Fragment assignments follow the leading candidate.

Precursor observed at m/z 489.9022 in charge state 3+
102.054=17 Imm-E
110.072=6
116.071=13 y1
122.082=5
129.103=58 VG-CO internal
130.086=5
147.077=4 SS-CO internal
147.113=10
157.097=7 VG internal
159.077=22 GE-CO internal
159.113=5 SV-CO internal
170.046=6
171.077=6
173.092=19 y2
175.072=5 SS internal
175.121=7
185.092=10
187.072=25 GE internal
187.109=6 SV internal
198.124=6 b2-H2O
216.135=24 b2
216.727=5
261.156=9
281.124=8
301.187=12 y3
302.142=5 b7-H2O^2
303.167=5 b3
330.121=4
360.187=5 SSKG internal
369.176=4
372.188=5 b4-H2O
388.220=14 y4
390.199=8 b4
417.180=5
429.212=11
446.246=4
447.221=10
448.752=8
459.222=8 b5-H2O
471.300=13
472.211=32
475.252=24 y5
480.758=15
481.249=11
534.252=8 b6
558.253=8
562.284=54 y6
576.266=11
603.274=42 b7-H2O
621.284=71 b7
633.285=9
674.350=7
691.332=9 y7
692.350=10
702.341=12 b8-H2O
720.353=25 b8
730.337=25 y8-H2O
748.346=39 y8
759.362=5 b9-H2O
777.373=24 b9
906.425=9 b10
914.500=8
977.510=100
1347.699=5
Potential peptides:
* KSSSSGSVGESSSKGP (confidence 99%)
Modified residues: none
Molecular formula: C57H98N18O27
Error: -0.1 ppm
Matched intensity: 64%
Backbone bonds with an ion: 13 of 15
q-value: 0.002
Protein match: Keratin, type I cytoskeletal 10 (KRT10, P13645)
Location: 567-582
Protein's organism: Homo sapiens

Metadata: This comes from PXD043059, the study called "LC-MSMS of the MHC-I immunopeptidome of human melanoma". This one is from Homo sapiens. The sample: extract: MHC class I immunoprecipitated peptides. Proteolytic digestion was not part of the sample preparation. Spectra from orbitrap.